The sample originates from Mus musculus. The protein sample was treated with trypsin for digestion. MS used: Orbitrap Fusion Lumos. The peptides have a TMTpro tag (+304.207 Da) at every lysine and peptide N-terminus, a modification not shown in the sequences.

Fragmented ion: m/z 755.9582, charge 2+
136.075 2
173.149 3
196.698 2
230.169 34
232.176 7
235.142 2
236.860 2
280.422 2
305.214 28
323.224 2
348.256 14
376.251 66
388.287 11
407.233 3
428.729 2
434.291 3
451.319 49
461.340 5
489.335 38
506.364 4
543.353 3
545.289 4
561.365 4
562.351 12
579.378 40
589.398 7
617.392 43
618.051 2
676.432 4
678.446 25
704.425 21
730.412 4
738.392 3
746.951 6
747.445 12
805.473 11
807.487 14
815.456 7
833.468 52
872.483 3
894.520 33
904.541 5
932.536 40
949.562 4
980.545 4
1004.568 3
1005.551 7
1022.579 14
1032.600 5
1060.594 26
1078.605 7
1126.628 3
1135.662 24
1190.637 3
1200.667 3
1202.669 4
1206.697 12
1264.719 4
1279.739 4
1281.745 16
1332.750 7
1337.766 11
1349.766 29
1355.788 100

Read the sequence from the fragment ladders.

Since the precursor at m/z 755.9582 has charge 2+, its neutral mass is 1509.902 Da.

y series, C-terminal residue first, counted from water plus a proton (19.018):
y1 451.319: +432.301 = K(+304.21)
y2 579.378: +128.059 = Q
y3 678.446: +99.068 = V
y4 807.487: +129.041 = E
y5 894.520: +87.033 = S
y6 1022.579: +128.059 = Q
y7 1135.662: +113.083 = L/I
Taking the last y ion from MH+ leaves 375.25 = A with the terminal +304.21

Series: b; read from: N-terminus; start: a proton (1.007):
b1 376.251: +375.244 = A with the terminal +304.21
b2 489.335: +113.084 = L/I
b3 617.392: +128.057 = Q
b4 704.425: +87.033 = S
b5 833.468: +129.043 = E
b6 932.536: +99.068 = V
b7 1060.594: +128.058 = Q
Mass difference, last b ion to MH+ minus H2O: 432.30 = K(+304.21)

With a calculated mass of 1509.901 Da, ALQSEVQK is the matched peptide. The masses do not tell L from I, so that choice is not read from the ladders.

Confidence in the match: high
Fragment assignments: y1 = 451.32 | y2 = 579.38 | y3 = 678.45 | y4 = 807.49 | y5 = 894.52 | y6 = 1022.58 | y7 = 1135.66 | b1 = 376.25 | b2 = 489.34 | b3 = 617.39 | b4 = 704.43 | b5 = 833.47 | b6 = 932.54 | b7 = 1060.59 | y1-NH3 = 434.29 | y2-H2O = 561.37 | y2-NH3 = 562.35 | y6-H2O = 1004.57 | y6-NH3 = 1005.55 | b5-H2O = 815.46 | a1 = 348.26 | a2 = 461.34 | a3 = 589.40 | a4 = 676.43 | a5 = 805.47 | a6 = 904.54 | a7 = 1032.60 | precursor-H2O 2+ = 746.95 | precursor-NH3 2+ = 747.45 | cleaved tag = 305.21